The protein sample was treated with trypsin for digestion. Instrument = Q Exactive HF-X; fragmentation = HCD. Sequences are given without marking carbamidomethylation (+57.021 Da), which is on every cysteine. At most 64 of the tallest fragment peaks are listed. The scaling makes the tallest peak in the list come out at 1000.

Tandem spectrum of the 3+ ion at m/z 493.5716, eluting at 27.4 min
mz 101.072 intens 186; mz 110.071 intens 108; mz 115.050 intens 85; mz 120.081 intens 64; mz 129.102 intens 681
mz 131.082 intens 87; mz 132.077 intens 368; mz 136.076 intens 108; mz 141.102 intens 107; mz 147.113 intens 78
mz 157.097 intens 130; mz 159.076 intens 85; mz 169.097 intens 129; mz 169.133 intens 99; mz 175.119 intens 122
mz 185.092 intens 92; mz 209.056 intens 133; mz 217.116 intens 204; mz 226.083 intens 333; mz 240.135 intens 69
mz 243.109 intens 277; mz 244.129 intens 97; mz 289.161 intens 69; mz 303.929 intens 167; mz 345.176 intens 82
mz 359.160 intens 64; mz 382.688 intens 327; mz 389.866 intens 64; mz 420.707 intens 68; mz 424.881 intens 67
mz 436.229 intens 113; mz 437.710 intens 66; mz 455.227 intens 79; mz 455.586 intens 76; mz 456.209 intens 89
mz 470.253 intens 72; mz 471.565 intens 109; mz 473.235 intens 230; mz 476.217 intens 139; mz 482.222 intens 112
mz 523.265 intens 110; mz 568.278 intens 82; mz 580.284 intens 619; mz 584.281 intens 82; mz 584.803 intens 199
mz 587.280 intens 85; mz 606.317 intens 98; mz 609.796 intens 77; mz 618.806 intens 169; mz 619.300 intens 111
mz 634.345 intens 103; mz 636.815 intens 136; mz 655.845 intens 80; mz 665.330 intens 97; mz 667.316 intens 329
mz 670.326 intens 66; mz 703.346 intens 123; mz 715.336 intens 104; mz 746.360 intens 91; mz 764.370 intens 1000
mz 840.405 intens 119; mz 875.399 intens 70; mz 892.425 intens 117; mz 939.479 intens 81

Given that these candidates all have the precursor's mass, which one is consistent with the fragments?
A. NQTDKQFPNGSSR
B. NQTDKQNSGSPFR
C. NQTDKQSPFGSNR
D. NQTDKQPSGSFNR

NQTDKQPSGSFNR, listed as D. b and y ions with a match: 9 for A, 9 for B, 11 for C and 14 for D.

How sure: 99%
Peaks accounted for:
m/z 101.072: immonium Q
m/z 120.081: immonium F
m/z 157.097: int. PS-CO
m/z 175.119: y1
m/z 185.092: int. PS
m/z 226.083: b2-NH3
m/z 243.109: b2
m/z 244.129: int. DK
m/z 289.161: y2
m/z 345.176: int. TDK
m/z 382.688: y7++
m/z 436.229: y3
m/z 437.710: y8-H2O++
m/z 473.235: int. QTDK
m/z 476.217: int. PSGSF
m/z 523.265: y4
m/z 568.278: y10++
m/z 580.284: y5
m/z 587.280: b5
m/z 609.796: y11-H2O++
m/z 618.806: y11++
m/z 667.316: y6
m/z 715.336: b6
m/z 746.360: y7-H2O
m/z 764.370: y7
m/z 875.399: y8-NH3
m/z 892.425: y8